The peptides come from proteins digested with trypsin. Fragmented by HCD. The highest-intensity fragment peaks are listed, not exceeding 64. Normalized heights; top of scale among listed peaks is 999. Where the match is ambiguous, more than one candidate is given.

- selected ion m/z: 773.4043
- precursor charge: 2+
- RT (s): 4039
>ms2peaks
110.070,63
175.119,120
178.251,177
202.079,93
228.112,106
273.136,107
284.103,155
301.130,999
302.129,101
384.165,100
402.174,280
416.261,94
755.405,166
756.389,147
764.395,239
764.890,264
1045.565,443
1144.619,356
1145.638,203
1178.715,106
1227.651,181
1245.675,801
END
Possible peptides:
- YHTVGSATVVDLQR (very likely)
Elemental formula: C67H108N20O22
Monoisotopic mass: 1544.7947 Da
Mass error: -0.4 ppm
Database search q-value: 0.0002
Order taken from the database: Y1-H2, G5-D11, L12-Q13
Peak identities:
- 110.070: immonium H
- 175.119: y1
- 273.136: a2
- 301.130: b2
- 384.165: b3-H2O
- 402.174: b3
- 416.261: y3
- 764.395: parent-H2O^2+
- 764.890: parent-NH3^2+
- 1045.565: y10
- 1144.619: y11
- 1245.675: y12